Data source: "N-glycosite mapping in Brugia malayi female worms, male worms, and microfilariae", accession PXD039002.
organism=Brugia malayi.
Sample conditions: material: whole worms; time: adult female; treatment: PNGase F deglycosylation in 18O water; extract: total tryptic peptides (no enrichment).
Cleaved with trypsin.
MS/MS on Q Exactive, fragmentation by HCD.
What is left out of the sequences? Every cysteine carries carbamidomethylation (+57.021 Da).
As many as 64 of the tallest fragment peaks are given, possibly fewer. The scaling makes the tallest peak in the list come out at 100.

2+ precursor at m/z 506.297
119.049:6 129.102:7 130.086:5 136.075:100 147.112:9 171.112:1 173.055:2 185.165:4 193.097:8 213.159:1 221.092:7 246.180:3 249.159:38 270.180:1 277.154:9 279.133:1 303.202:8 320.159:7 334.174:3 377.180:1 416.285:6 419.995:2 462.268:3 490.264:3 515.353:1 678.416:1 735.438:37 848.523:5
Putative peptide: YLGYVLGVK (confident, 99%)
Mods: none | Share of listed intensity explained: 93% | Bonds covered: 8 of 8 | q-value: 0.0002 | Observed mass: 1010.579 Da
Identified fragments:
mz,ion
147.112,y1
246.180,y2
303.202,y3
416.285,y4
515.353,y5
678.416,y6
735.438,y7
848.523,y8
277.154,b2
334.174,b3
129.102,y1-H2O
130.086,y1-NH3
249.159,a2
171.112,internal-LG
185.165,internal-VL-CO
193.097,internal-GY-CO
213.159,internal-VL
221.092,internal-GY
270.180,internal-VLG
320.159,internal-GYV
136.075,imm(Y)